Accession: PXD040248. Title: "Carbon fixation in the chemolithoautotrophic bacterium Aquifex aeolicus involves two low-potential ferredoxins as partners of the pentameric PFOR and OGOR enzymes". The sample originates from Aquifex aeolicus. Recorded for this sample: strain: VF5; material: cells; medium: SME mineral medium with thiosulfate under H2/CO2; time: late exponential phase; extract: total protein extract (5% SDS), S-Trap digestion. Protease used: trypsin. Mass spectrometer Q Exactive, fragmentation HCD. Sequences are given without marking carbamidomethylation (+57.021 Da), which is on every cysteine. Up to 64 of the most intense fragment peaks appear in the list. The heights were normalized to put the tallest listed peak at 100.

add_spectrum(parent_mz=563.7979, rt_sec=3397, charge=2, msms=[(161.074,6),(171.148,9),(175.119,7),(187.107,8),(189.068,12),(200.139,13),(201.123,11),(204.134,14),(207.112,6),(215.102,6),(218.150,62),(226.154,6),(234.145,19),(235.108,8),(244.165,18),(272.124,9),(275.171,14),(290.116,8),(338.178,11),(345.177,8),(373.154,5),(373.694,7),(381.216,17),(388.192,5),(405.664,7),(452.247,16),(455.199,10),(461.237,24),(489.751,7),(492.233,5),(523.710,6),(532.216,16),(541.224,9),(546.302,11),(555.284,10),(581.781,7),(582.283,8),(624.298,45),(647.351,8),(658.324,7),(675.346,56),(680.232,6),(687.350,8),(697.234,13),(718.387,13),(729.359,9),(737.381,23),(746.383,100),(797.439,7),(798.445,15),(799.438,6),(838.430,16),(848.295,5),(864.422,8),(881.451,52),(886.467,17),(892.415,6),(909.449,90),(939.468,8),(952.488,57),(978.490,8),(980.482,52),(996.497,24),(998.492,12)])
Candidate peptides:
#1 REFIEAYAK: 99%
Bonds covered: 5 of 8 | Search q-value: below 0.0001 | Residues whose order the peaks leave open: R1-I4
Matched peaks: 200.139 is y2-18; 201.123 is y2-17; 207.112 is AY-28 internal; 218.150 is y2; 235.108 is AY internal; 338.178 is b5^2; 373.694 is b6^2; 381.216 is y3; 452.247 is y4; 461.237 is FIEA internal; 546.302 is b4; 555.284 is prec-17^2; 647.351 is a5; 658.324 is b5-17; 675.346 is b5; 718.387 is a6; 729.359 is b6-17; 746.383 is b6; 881.451 is a7; 892.415 is b7-17; 909.449 is b7; 952.488 is y8-18; 980.482 is b8